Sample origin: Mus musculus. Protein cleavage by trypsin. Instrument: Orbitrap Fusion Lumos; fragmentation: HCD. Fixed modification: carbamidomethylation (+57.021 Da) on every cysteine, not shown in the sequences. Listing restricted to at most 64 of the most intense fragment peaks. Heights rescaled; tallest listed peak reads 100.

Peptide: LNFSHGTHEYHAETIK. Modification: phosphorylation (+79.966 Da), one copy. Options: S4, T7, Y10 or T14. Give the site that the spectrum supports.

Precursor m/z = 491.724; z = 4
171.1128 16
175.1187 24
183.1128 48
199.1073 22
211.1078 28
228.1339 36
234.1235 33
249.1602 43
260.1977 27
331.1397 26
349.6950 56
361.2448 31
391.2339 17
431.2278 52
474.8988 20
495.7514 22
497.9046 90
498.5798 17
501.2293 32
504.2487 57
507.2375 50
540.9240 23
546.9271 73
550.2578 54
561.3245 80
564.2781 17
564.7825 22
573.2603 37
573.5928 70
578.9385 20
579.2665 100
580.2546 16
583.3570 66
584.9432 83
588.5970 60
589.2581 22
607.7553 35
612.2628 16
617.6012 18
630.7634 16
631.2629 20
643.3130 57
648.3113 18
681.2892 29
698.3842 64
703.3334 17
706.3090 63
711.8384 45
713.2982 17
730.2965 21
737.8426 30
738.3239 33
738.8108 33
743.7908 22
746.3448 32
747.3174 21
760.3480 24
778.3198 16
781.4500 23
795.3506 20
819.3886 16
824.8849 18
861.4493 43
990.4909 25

The peptide is LNFS[Phospho]HGTHEYHAETIK, with the modification on S4. The signal assigned to y12^3 at 474.8988, y11^2 at 643.3130 and y12^2 at 711.8384 is compatible with S4 and not with T7. Checked against y7^2 at 431.2278, y11^2 at 643.3130 and y12^2 at 711.8384: S4 fits, no fit for Y10. Evidence: y5 at 561.3245, y11^2 at 643.3130 and y6 at 698.3842. Fits S4. Does not fit T14.

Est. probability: 95%
Assigned peaks: 561.3245: y5 | 698.3842: y6 | 643.3130: y11^2 | 349.6950: y6^2 | 431.2278: y7^2 | 711.8384: y12^2 | 861.4493: y7 | 228.1339: b2 | 361.2448: y3 | 211.1078: b2-17 | 260.1977: y2 | 990.4909: y8 | 495.7514: y8^2 | 564.7825: y9^2 13C | 474.8988: y12^3 | 617.6012: y15^3 | 564.2781: y9^2 | 703.3334: y12-17^2